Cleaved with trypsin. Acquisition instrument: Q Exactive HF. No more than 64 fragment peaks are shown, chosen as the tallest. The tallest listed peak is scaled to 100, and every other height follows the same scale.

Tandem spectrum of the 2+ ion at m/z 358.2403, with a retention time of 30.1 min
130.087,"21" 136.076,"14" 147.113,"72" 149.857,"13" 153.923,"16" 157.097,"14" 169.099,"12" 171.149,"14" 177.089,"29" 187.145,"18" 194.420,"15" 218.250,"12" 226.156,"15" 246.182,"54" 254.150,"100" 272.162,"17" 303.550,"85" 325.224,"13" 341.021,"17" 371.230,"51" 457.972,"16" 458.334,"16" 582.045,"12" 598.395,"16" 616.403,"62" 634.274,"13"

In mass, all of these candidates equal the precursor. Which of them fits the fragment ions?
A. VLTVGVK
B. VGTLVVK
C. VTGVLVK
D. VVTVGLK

Final answer: B, VGTLVVK.

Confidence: confident, 99%
Peak identities: y1-NH3 (130.09) | y1 (147.11) | b2 (157.10) | y2 (246.18) | internal-GTL-H2O (254.15) | internal-GTL (272.16) | b4 (371.23) | y4 (458.33) | y6-H2O (598.40) | y6 (616.40)